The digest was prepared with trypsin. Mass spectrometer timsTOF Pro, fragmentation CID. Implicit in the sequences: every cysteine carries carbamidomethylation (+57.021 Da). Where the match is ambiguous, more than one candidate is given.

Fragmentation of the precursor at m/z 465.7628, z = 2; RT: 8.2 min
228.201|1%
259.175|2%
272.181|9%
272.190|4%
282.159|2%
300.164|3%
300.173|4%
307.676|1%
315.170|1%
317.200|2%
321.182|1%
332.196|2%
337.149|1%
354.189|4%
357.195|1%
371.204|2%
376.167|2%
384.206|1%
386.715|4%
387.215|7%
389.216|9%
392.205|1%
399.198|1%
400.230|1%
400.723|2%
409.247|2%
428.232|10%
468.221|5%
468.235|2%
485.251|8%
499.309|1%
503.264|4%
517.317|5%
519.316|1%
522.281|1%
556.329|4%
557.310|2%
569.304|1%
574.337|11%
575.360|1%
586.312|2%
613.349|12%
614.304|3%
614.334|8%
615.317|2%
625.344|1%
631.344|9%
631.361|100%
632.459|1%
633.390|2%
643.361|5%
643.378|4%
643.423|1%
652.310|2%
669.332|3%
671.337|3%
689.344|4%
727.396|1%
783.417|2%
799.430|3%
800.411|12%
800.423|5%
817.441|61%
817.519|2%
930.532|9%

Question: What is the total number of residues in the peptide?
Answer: The peptide is 9 residues long.

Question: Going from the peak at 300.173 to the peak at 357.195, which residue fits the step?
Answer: Measured gap 57.022 versus residue mass 57.021: a match to glycine (G).

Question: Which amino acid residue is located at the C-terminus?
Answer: K = lysine.

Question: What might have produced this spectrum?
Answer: IWGGKGQGK
Reliability: 99%
Alternatives: n/a

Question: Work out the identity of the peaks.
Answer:
a2+	272.181
b2-H2O+	282.159
b2+	300.173
y3-NH3+	315.170
y3+	332.196
b3+	357.195
y4+	389.216
y5+	517.317
y6-NH3+	557.310
y6+	574.337
y7-NH3+	614.334
y7+	631.361
b7+	727.396
y8-NH3+	800.411
y8+	817.441

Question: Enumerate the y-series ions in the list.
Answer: y3, y4, y5, y6, y7 and y8.